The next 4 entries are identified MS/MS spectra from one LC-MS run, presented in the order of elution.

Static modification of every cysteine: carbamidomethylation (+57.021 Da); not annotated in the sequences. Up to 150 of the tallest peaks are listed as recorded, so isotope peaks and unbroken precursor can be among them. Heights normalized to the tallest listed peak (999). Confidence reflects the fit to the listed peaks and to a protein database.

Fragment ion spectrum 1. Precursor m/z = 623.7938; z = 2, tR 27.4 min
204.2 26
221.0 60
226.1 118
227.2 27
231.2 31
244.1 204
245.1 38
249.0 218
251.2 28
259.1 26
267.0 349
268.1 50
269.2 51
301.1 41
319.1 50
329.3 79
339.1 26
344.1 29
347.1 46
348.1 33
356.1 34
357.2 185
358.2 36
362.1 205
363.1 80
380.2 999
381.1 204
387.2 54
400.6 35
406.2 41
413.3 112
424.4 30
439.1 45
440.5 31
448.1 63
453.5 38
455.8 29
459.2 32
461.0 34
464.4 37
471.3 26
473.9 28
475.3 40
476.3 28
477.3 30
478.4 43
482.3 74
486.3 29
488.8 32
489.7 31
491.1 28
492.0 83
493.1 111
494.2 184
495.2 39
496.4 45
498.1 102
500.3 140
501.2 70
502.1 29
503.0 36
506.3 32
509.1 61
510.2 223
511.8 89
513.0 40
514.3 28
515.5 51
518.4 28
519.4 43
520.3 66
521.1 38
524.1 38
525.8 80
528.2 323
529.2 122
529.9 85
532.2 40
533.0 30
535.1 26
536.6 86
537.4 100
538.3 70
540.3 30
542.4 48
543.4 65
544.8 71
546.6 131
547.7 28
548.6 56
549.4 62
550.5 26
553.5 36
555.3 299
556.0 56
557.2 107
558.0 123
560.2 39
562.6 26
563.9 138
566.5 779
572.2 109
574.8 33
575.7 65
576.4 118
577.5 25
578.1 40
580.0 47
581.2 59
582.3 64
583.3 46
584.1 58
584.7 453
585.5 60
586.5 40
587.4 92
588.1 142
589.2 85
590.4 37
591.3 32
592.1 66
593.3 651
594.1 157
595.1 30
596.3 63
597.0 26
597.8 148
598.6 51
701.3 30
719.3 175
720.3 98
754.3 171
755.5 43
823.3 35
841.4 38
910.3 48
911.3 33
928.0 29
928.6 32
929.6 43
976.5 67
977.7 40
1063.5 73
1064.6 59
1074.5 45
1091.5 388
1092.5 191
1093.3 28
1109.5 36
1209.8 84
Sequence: DGRAKPESSYH
P(correct): 0.99
Modified residues: none
Molecular formula: C52H79N17O19
From protein: High-affinity glucose transporter ght5 (ght5, P78831)
Protein positions: 529-539
Precursor neutral mass: 1245.573 Da
Fragment ions:
- 566.5: y10(2+)
- 1091.5: b10
- 528.2: b5
- 510.2: b5-H2O
- 1092.5: b10 isotope
- 719.3: y6
- 754.3: b7
- 500.3: a5
- 529.2: b5 isotope
- 493.1: y4
- 720.3: y6 isotope
- 319.1: y2
- 406.2: y3
- 841.4: b8
- 701.3: y6-H2O

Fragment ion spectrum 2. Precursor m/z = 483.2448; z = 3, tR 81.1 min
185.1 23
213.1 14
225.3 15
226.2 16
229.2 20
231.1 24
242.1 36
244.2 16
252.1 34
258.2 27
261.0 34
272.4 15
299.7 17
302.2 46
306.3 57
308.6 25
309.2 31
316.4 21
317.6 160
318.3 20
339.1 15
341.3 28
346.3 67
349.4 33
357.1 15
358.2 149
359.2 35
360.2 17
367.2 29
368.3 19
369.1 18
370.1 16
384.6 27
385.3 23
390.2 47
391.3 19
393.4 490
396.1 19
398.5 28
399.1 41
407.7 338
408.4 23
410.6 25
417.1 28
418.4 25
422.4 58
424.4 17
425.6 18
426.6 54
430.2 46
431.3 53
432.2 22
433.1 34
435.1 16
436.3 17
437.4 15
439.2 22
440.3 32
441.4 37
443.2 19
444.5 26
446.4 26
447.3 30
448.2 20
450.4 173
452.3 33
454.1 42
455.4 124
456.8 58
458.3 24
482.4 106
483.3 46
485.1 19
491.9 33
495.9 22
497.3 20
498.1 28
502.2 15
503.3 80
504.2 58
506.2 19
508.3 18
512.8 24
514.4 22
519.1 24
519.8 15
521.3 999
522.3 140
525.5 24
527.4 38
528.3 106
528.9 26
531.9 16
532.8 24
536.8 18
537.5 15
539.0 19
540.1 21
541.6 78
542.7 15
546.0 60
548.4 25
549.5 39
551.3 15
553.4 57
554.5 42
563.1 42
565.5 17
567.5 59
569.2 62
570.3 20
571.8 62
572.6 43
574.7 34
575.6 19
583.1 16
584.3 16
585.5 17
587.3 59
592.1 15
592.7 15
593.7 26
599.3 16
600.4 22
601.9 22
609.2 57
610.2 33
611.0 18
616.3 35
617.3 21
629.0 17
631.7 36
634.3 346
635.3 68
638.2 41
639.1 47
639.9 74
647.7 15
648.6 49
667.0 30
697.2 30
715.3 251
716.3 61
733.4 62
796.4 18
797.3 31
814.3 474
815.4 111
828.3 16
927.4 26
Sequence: DDKVEQVLQSMR
P(correct): 0.99
Modified residues: none
Molecular formula: C59H102N18O22S
From protein: Protein hob3 (hob3, Q9UUM7)
Protein positions: 242-253
Precursor neutral mass: 1446.713 Da
Fragment ions:
- 521.3: y4
- 393.4: y3
- 814.3: b7
- 634.3: y5
- 407.7: b7(2+)
- 715.3: b6
- 317.6: y5(2+)
- 358.2: b6(2+) or y6-H2O(2+)
- 522.3: y4 isotope
- 455.4: b8-H2O(2+)
- 815.4: b7 isotope
- 528.3: b9(2+)
- 503.3: y4-H2O
- 635.3: y5 isotope
- 733.4: y6
- 587.3: b5
- 231.1: b2
- 458.3: b4

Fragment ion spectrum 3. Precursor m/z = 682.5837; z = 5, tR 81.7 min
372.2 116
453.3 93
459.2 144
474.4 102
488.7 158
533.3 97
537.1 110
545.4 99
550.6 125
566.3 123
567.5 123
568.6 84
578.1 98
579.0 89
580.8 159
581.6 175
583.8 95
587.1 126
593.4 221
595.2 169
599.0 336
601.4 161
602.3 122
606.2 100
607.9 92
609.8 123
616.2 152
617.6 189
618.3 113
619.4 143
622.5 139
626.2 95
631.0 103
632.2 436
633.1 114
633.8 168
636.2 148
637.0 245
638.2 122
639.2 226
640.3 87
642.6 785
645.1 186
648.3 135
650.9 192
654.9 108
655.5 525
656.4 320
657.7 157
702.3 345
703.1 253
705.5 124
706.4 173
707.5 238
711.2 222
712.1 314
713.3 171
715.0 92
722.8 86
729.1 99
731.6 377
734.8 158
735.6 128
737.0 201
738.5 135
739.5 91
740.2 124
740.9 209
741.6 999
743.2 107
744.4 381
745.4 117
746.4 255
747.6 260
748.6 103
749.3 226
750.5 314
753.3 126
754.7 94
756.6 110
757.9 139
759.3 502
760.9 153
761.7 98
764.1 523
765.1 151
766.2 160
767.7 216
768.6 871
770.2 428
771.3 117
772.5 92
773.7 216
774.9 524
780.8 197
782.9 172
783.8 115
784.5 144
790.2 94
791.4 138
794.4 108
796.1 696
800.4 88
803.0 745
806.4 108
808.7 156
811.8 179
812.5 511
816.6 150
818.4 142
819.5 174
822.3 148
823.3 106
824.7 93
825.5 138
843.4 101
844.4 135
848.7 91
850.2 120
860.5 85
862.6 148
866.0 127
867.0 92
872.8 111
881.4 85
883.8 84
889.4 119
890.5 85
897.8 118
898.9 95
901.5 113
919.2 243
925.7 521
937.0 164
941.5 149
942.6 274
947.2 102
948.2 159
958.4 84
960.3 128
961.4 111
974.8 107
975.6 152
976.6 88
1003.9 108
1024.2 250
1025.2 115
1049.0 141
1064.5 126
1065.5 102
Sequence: DLKKFETLNVSGKVPHVLPLKSHADPFAHIA
P(correct): 0.90
Modified residues: none
Molecular formula: C158H250N42O42
From protein: Sulfite reductase [NADPH] subunit beta (sir1, Q1K9C2)
Protein positions: 45-75
Precursor neutral mass: 3407.882 Da
Fragment ions:
- 655.5: y6
- 925.7: y17(2+)
- 632.2: b5
- 770.2: y7
- 712.1: y20(3+)
- 771.3: y7 isotope
- 633.1: b5 isotope

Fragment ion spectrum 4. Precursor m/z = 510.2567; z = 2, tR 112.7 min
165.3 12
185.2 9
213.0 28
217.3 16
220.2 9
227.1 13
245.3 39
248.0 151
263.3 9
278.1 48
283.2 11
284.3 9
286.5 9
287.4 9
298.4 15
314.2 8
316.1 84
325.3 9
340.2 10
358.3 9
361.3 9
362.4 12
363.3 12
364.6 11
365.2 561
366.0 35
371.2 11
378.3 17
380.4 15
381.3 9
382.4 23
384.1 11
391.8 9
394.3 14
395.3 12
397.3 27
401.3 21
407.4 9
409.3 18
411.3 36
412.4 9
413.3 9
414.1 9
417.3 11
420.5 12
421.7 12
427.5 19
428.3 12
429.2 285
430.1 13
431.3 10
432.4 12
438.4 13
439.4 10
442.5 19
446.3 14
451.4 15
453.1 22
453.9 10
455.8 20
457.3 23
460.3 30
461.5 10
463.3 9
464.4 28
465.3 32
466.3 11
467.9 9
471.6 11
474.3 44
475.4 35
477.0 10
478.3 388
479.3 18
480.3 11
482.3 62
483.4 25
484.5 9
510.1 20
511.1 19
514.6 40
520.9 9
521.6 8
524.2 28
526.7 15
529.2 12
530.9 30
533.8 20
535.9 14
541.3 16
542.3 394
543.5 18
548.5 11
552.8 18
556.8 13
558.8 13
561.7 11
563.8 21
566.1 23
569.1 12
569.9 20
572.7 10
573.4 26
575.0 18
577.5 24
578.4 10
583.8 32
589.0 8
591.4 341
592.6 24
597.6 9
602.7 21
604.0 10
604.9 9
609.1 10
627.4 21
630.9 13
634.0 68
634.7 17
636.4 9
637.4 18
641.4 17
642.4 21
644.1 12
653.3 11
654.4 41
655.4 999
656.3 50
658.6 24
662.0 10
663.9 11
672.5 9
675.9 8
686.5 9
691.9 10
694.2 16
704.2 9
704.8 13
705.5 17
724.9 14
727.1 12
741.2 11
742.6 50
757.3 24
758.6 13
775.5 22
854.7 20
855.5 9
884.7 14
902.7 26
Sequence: DEAIILSCV
P(correct): 0.99
Modified residues: only the fixed ones
Molecular formula: C43H74N10O16S
From protein: Ornithine aminotransferase car2 (car2, Q9P7L5)
Protein positions: 139-147
Precursor neutral mass: 1018.499 Da
Fragment ions:
- 655.4: b6
- 365.2: y3
- 542.3: b5
- 478.3: y4
- 591.4: y5
- 429.2: b4
- 316.1: b3
- 656.3: b6 isotope
- 278.1: y2
- 245.3: b2
- 366.0: y3 isotope
- 460.3: y4-H2O
- 573.4: y5-H2O
- 775.5: y7
- 627.4: a6
- 479.3: y4 isotope
- 543.5: b5 isotope
- 430.1: b4 isotope

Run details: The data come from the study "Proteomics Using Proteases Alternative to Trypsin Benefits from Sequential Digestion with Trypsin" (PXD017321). The biological source of the sample is Schizosaccharomyces pombe OY26. The study compares proteases alternative to trypsin (elastase, AspN, GluC, chymotrypsin, proteinase K), alone or in sequential digestion with trypsin, for protein identification and sequence coverage in fission yeast whole cell lysates. The runs deposited here are replicate digests of one lysate with AspN or GluC. Sample details: strain: oy26; material: whole cell lysate; extract: in-gel digest with AspN. The proteins underwent Asp-N digestion. Run on LTQ Orbitrap Elite, fragmented with CID. Fragment masses are of low resolution, good to about 0.5 m/z.